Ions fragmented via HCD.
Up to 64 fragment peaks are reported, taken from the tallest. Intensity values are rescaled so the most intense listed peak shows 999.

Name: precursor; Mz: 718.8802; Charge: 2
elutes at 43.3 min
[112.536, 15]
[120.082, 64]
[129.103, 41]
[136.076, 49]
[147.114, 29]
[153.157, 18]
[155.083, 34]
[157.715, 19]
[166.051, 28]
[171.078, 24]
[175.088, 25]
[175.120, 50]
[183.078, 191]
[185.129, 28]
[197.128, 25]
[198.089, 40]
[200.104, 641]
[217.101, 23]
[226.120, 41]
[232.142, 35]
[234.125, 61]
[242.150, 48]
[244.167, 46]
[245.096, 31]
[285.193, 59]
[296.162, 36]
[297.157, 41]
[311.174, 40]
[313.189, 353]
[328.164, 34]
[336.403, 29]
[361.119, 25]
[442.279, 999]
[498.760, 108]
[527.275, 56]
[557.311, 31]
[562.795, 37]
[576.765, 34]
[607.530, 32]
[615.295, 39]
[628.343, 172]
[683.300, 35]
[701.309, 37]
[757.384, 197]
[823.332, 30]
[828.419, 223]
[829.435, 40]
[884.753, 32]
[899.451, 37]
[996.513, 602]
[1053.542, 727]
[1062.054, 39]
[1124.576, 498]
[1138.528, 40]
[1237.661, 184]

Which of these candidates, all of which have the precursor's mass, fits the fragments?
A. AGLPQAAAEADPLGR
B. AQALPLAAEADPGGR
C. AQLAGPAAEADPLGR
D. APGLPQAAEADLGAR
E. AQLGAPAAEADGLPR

Final answer: C, AQLAGPAAEADPLGR. Number of matched b and y ions: 9 for A, 7 for B, 17 for C, 2 for D and 14 for E.

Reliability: very strong, 99%
Labelled peaks: 155.08: GP internal | 175.12: y1 | 183.08: b2-NH3 | 185.13: LA internal | 200.10: b2 | 226.12: AGP internal | 232.14: y2 | 242.15: QL internal | 285.19: a3 | 296.16: b3-NH3 | 297.16: AGPA internal | 313.19: b3 | 442.28: y4 | 498.76: y10++ | 527.28: y11++ | 557.31: y5 | 562.80: y12++ | 628.34: y6 | 757.38: y7 | 828.42: y8 | 899.45: y9 | 996.51: y10 | 1053.54: y11 | 1124.58: y12 | 1237.66: y13